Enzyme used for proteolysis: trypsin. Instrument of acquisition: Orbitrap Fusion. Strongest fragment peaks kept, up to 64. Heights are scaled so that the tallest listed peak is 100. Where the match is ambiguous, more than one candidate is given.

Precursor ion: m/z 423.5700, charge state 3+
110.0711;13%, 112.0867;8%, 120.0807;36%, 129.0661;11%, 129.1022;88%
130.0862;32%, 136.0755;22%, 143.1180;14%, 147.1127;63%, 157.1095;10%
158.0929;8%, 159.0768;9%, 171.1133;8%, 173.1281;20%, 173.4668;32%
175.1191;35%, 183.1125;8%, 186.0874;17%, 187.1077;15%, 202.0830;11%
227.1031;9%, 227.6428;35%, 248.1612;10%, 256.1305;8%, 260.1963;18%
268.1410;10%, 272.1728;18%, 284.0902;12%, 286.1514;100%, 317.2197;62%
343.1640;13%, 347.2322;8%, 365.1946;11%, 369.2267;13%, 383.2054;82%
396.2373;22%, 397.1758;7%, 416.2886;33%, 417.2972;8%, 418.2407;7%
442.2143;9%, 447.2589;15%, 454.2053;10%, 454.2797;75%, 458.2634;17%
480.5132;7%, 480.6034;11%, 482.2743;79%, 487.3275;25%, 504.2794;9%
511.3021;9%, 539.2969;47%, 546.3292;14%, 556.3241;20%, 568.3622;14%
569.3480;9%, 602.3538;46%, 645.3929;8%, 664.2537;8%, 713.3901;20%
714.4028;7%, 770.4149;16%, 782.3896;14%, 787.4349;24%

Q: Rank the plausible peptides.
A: REPVGQDAVGLK
ID confidence: very high, 99%

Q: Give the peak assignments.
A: 147.1127 [y1], 260.1963 [y2], 317.2197 [y3], 416.2886 [y4], 487.3275 [y5], 602.3538 [y6], 787.4349 [y8], 286.1514 [b2], 383.2054 [b3], 482.2743 [b4], 539.2969 [b5], 782.3896 [b7], 129.1022 [y1-H2O], 130.0862 [y1-NH3], 713.3901 [y7-NH3], 770.4149 [y8-NH3], 268.1410 [b2-H2O], 365.1946 [b3-H2O], 454.2797 [a4], 511.3021 [a5], 143.1180 [int AV-CO], 158.0929 [int GQ-CO], 171.1133 [int AV], 186.0874 [int GQ], 227.1031 [int EP], 343.1640 [int DAVG], 112.0867 [imm R-NH3]

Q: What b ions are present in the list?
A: b2, b3, b4, b5 and b7.

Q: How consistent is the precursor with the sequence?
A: With a calculated m/z of 423.5701, the error comes to -0.2 ppm.

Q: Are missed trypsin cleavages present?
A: Uncut after R1; total 1.